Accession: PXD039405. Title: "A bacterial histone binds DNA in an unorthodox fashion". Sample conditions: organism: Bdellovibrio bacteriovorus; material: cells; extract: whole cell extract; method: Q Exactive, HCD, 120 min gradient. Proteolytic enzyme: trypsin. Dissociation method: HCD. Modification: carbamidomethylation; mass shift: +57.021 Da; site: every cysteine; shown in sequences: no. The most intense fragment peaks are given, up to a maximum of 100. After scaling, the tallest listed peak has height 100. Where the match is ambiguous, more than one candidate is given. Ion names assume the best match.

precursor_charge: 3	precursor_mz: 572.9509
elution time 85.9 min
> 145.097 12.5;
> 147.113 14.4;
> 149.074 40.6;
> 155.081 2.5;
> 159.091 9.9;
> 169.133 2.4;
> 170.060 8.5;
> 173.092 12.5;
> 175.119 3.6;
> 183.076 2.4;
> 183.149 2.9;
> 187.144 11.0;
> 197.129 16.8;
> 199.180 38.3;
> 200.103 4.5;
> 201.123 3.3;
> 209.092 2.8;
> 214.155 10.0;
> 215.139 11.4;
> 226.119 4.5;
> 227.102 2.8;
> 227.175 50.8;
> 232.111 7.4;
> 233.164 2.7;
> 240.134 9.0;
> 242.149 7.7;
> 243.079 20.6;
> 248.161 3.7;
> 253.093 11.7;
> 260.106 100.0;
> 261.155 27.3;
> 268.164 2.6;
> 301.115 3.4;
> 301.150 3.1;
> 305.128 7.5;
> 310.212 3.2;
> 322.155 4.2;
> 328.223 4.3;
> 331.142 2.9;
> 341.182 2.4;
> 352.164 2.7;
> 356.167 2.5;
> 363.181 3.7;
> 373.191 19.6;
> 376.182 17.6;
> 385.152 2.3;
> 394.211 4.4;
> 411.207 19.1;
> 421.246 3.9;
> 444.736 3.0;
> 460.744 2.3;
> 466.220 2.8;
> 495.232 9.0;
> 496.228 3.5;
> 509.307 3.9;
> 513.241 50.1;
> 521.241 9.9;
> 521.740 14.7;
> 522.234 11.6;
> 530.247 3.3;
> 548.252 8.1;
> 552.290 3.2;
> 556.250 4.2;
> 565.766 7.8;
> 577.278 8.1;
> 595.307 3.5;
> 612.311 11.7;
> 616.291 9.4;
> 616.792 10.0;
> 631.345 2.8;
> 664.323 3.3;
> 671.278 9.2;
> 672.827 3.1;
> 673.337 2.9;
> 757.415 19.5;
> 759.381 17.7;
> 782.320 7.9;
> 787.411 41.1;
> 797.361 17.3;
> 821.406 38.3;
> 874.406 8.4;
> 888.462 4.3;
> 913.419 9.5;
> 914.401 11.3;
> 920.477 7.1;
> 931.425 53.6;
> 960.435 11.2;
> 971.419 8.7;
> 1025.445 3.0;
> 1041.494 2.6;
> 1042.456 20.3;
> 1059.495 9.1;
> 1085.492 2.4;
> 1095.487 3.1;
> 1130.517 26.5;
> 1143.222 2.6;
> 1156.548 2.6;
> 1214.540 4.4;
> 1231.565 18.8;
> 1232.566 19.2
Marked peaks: 145.097 [TA-CO internal]; 147.113 [y1]; 155.081 [TA-H2O internal]; 173.092 [TA internal]; 187.144 [LT-CO internal]; 197.129 [LT-H2O internal]; 199.180 [IL-CO internal]; 200.103 [AQ internal]; 214.155 [QI-CO internal]; 215.139 [LT internal]; 227.175 [IL internal]; 232.111 [a2]; 242.149 [QI internal]; 243.079 [b2-NH3]; 253.093 [HD internal]; 260.106 [b2]; 261.155 [y2]; 301.115 [QGD internal]; 301.150 [TAQ internal]; 310.212 [ILT-H2O internal]; 328.223 [ILT internal]; 352.164 [VHD internal]; 356.167 [b3-NH3]; 373.191 [b3]; 376.182 [y3]; 466.220 [y8++]; 495.232 [y4-H2O]; 513.241 [y4]; 521.241 [y9-H2O++]; 521.740 [y9-NH3++]; 530.247 [y9++]; 565.766 [y10++]; 612.311 [y5]; 616.291 [y11++]; 616.792 [y11++ 13C]; 664.323 [y12-NH3++]; 672.827 [y12++]; 759.381 [y6]; 874.406 [y7]; 913.419 [y8-H2O]; 914.401 [y8-NH3]; 931.425 [y8]; 1042.456 [y9-NH3]; 1059.495 [y9]; 1130.517 [y10]; 1214.540 [y11-NH3]; 1231.565 [y11]; 1232.566 [y11 13C]
Match: MQILTAQGDFVHDNK (0.99)
Modifications: none | Theoretical neutral mass: 1715.8301 Da | Precursor mass error: +0.4 ppm | Matched intensity: 66% | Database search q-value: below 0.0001 | Protein match: Pyruvate carboxylase subunit A (B9G79_01630, A0A1Z3N4F2) | Protein positions: 312-326 | Measured neutral mass: 1715.831 Da | Order not fixed by the main ion series: M1-Q2
Another precursor seems to contribute: GTVTPIVDMGR, 2+, precursor 573.30. Ions: 175.119 [y1]; 363.181 [y3]; 577.278 [y5]; 787.411 [y7]; 888.462 [y8]